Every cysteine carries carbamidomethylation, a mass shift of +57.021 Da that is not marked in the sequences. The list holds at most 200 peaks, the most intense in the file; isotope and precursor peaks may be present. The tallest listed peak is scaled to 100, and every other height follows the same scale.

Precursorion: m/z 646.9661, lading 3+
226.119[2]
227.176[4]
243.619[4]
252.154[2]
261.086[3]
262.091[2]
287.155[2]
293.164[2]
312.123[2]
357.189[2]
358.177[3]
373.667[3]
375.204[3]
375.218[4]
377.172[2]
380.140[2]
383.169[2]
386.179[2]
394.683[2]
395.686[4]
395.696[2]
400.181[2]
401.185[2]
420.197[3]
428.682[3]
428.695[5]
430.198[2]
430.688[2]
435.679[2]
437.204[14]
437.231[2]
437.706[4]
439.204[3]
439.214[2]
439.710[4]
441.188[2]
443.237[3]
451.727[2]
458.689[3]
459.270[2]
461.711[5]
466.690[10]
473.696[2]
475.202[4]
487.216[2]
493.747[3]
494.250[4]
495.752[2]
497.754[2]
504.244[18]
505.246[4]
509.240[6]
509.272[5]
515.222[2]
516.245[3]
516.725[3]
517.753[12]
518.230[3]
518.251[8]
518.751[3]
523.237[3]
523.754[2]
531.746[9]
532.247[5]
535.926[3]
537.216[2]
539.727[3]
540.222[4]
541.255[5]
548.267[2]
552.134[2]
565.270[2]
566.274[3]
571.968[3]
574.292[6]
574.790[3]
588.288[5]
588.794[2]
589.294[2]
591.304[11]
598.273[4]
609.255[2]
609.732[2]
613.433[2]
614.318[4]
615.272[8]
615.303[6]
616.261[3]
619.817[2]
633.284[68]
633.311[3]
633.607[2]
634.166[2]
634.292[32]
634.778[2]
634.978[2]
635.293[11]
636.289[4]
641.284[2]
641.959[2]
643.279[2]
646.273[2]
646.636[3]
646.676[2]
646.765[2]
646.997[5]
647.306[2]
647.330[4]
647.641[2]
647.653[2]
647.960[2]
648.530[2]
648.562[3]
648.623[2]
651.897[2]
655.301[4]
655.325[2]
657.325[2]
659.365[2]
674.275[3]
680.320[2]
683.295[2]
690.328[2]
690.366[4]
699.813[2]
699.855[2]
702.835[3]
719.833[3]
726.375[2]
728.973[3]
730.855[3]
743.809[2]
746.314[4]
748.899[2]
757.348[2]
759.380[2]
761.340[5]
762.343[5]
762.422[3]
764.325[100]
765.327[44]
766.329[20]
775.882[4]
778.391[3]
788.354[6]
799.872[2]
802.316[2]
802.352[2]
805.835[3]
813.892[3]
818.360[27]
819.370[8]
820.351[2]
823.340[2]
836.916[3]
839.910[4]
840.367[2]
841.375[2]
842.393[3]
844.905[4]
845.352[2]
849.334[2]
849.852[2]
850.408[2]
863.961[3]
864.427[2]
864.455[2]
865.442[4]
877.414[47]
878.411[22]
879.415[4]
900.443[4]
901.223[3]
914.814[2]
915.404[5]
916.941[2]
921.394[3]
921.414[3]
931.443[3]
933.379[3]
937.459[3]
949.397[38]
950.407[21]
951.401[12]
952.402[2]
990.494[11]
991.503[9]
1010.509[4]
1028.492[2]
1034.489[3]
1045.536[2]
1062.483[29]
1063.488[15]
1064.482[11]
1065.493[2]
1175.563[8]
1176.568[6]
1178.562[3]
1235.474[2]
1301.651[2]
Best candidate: FQHQGYGMLLMEEAER
Reliability: 99%
Runners-up: none
PTMs: none
Formula: C84H127N23O26S2
Precursor mass error: +0.0 ppm
Intensity explained: 56%
Bonds covered: 10 of 15
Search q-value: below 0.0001
Annotation:
375.20: y3 +AER
504.24: y4 +E
633.28: y5 +E
764.33: y6 +M
877.41: y7 +L
439.20: y7 2+
990.49: y8 +L
495.75: y8 2+
1178.56: y10 +GM
699.81: y12 2+ +GY
541.26: b4
598.27: b5 +G
761.34: b6 +Y
818.36: b7 +G
949.40: b8 +M
475.20: b8 2+
1062.48: b9 +L
531.75: b9 2+
1175.56: b10 +L
588.29: b10 2+
357.19: y3-H2O
358.18: y3-NH3
487.22: y4-NH3
243.62: y4-H2O 2+
615.27: y5-H2O
616.26: y5-NH3
746.31: y6-H2O
373.67: y6-H2O 2+
430.20: y7-H2O 2+
430.69: y7-NH3 2+
523.24: b4-H2O
466.69: b8-NH3 2+
1034.49: a9
641.28: parent-NH3 3+
227.18: int LL
505.25: y4 M+1
532.25: b9 2+ M+1
588.79: b10 2+ M+1
589.29: b10 2+ M+2
762.34: b6 M+1
765.33: y6 M+1
766.33: y6 M+2
819.37: b7 M+1
878.41: y7 M+1
879.42: y7 M+2
950.41: b8 M+1
991.50: y8 M+1
1063.49: b9 M+1
1064.48: b9 M+2
1065.49: b9 M+3
1176.57: b10 M+1

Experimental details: Sample from Adineta vaga. Sample conditions: material: whole animal soluble protein extract. Protease for the digest: trypsin. Spectra were acquired on timsTOF Pro.